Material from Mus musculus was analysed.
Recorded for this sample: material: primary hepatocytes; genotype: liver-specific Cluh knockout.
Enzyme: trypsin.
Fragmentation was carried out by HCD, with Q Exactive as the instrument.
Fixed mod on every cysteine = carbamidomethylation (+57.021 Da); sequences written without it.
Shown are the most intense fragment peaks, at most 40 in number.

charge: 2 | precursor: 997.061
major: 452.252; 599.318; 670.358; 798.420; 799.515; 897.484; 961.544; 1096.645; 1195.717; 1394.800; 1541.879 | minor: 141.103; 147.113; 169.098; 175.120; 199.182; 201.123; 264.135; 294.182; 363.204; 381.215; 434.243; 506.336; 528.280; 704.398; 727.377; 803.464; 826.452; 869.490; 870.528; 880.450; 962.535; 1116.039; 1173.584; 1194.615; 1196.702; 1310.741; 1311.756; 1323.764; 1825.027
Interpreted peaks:
y1 +K: 147.113
y2 +F: 294.182
y4 +LV: 506.336
y7 +PPV: 799.515
y10 +PQ[+0.9840]A: 1096.645
y11 +V: 1195.717
y12 +Q: 1323.764
y13 +A: 1394.800
y14 +F: 1541.879
y17 +PSV: 1825.027
y18^2+ +P: 961.544
b2 +AP: 169.098
b5 +PSV: 452.252
b6 +F: 599.318
b7 +A: 670.358
b8 +Q: 798.420
b9 +V: 897.484
b12 +PQ[+0.9840]A: 1194.615
b5-18: 434.243
b9-17: 880.450
a2: 141.103
a9: 869.490
internal PPSV: 381.215
internal PPSVF: 528.280
Interpretation: APPSVFAQVPQ[+0.9840]APPVLVFK
Probability: 95%
Matched intensity: 80% | Bonds covered: 11 of 18 | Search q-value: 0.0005 | Protein's organism: Mus musculus | Measured neutral mass: 1992.107 Da | Order not fixed by the main ion series: P3-V5, P10-A12, P13-V15, L16-V17